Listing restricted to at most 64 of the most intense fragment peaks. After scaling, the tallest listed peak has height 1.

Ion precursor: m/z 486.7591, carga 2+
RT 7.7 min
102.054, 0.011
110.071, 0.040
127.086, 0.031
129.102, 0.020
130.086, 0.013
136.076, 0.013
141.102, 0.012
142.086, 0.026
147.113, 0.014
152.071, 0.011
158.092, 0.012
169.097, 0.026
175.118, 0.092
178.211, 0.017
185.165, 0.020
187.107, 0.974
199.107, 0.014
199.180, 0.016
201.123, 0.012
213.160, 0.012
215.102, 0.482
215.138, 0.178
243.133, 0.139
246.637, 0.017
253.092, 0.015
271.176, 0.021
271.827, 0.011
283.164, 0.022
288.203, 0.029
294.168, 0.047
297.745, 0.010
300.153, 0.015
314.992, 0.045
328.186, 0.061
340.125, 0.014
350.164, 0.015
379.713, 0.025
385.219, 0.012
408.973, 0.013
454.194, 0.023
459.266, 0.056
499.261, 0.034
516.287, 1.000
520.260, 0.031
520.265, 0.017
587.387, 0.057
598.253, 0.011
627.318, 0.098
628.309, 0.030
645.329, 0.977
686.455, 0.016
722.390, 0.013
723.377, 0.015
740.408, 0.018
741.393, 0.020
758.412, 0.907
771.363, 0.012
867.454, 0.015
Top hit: DVLEGGNLR
Match confidence: 0.99
Calculated mass: 971.5036 Da
Mass error: +0.0 ppm
Residues the ladder does not order: D1-V2, G6-N7
Marked peaks: {"102.054": "Imm-E", "158.092": "y_1-NH3", "175.118": "y_1", "185.165": "int. VL-CO", "187.107": "a_2", "213.160": "int. VL", "215.102": "b_2", "215.138": "int. LE-CO", "243.133": "int. LE", "271.176": "y_2-NH3", "288.203": "y_2", "300.153": "int. LEG", "328.186": "b_3", "379.713": "y_7++", "385.219": "y_3-NH3", "459.266": "y_4", "499.261": "y_5-NH3", "516.287": "y_5", "627.318": "y_6-H2O", "628.309": "y_6-NH3", "645.329": "y_6", "740.408": "y_7-H2O", "741.393": "y_7-NH3", "758.412": "y_7"}

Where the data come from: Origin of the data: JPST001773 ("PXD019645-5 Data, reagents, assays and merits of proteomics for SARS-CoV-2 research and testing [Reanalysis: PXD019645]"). The enzyme used for digestion was trypsin. The data come from Orbitrap Fusion Lumos.